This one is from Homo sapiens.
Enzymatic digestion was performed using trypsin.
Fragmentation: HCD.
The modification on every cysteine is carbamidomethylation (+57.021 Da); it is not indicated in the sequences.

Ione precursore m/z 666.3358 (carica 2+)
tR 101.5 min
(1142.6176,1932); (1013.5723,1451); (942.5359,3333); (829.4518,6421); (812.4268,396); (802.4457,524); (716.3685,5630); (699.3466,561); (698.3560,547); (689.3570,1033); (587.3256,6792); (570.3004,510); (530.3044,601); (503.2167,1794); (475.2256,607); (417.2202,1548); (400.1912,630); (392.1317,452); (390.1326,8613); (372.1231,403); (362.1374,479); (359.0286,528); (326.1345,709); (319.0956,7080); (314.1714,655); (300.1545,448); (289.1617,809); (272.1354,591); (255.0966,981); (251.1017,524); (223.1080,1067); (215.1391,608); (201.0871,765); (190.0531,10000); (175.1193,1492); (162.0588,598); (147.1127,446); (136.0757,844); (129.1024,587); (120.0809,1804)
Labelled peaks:
  162.0588 a1
  175.1193 y1
  190.0531 b1
  201.0871 internal EA
  255.0966 b2-CH4SO
  272.1354 y2-NH3
  289.1617 y2
  300.1545 internal LEG
  314.1714 internal EAL
  319.0956 b2
  326.1345 b3-CH4SO
  362.1374 a3
  372.1231 b3-H2O
  390.1326 b3
  400.1912 y3-NH3
  417.2202 y3
  475.2256 a4
  503.2167 b4
  530.3044 y4
  570.3004 y5-NH3
  587.3256 y5
  698.3560 y6-H2O
  699.3466 y6-NH3
  716.3685 y6
  812.4268 y7-NH3
  829.4518 y7
  942.5359 y8
  1013.5723 y9
  1142.6176 y10
Sequence: [Acetyl]-M[Oxidation]EALLEGIQNR (99%)
Mods: acetylation on the N-terminus and oxidation on M1; Calculated mass: 1330.6551 Da; Intensity explained: 89%; Protein's organism: Homo sapiens; Observed mass: 1330.657 Da; Residues whose order the peaks leave open: none